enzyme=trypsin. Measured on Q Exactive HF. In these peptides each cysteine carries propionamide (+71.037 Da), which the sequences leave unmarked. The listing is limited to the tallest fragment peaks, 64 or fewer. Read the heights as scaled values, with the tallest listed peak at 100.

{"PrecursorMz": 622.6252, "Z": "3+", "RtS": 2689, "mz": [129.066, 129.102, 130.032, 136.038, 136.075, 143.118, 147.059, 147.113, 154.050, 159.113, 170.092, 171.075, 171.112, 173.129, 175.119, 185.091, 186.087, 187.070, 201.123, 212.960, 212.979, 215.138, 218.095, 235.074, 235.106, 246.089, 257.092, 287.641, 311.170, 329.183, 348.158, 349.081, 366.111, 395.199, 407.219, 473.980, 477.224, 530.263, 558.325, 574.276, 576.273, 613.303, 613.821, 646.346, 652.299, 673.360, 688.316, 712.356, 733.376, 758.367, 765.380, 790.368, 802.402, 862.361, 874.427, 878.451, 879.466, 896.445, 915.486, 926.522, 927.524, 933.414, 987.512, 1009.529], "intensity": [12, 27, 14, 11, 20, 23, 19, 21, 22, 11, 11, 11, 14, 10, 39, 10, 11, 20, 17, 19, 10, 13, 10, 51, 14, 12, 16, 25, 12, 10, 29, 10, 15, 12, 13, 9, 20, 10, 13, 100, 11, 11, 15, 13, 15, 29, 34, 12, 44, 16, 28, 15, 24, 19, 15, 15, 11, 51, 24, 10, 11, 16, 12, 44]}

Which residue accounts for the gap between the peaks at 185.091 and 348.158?
The separation is 163.067, consistent with tyrosine (Y) at residue mass 163.063.

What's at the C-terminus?
Residue: arginine (R).

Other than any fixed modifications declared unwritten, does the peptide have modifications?
No, none to report.

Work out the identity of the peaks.
136.08 imm Y, 175.12 y1, 185.09 b2, 287.64 y5++, 348.16 b3, 477.22 y4, 530.26 b5-H2O, 574.28 y5, 688.32 y6, 862.36 y7, 933.41 y8

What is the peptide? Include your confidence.
SPYTVTVGQACNPGACR
Reliability: high
Probable second peptide in the scan: LSQLEGVNVER (2+), giving 201.12 b2, 329.18 b3, 673.36 y6, 802.40 y7, 915.49 y8